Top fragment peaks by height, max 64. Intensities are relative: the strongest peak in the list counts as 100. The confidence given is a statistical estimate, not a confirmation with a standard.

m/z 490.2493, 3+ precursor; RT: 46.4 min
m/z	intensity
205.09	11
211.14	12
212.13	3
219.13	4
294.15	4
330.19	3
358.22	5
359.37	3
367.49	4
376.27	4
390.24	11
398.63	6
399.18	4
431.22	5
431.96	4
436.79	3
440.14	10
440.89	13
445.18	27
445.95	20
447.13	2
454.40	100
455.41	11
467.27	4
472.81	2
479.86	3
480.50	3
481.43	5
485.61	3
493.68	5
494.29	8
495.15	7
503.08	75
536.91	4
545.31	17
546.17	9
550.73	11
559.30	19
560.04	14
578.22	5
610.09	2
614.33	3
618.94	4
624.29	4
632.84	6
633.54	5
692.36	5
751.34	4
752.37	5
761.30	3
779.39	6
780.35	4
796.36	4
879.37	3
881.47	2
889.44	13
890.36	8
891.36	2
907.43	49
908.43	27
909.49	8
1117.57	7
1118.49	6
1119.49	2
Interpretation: GVHFHNSQPLFVS - 0.99
Modifications: none
Formula: C68H97N19O18
Monoisotopic mass: 1467.7259 Da
Precursor mass error: +0.1 ppm
Explained intensity: 63%
Backbone bonds with an ion: 8 of 12
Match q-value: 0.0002
Observed mass: 1467.726 Da
Cleavage: one end was not made by the enzyme
Residues whose order the peaks leave open: G1-H3, F4-H5, V12-S13
Fragment matches: y2 (205.09) | b3 (294.15) | b7++ (390.24) | b8-H2O++ (445.18) | b8++ (454.40) | b9++ (503.08) | y5-NH3 (545.31) | b10-NH3++ or b10-H2O++ (550.73) | b10++ (559.30) | b5 (578.22) | b11++ (632.84) | b6 (692.36) | b7 (779.39) | b7 M+1 (780.35) | b8-H2O (889.44) | b8-H2O M+1 (890.36) | b8 (907.43) | b8 M+1 (908.43) | b10 (1117.57) | b10 M+1 (1118.49)

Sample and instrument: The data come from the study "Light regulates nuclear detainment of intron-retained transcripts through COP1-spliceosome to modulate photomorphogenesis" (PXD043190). The sample material stems from Arabidopsis thaliana. Experimental condition: genotype: DCS6 overexpression (YFP tag); treatment: immunoprecipitation bait DCS6 (YFP tag). Enzyme: trypsin. Acquired on Orbitrap Fusion with HCD. MS2 resolution: low (0.5 m/z tolerance).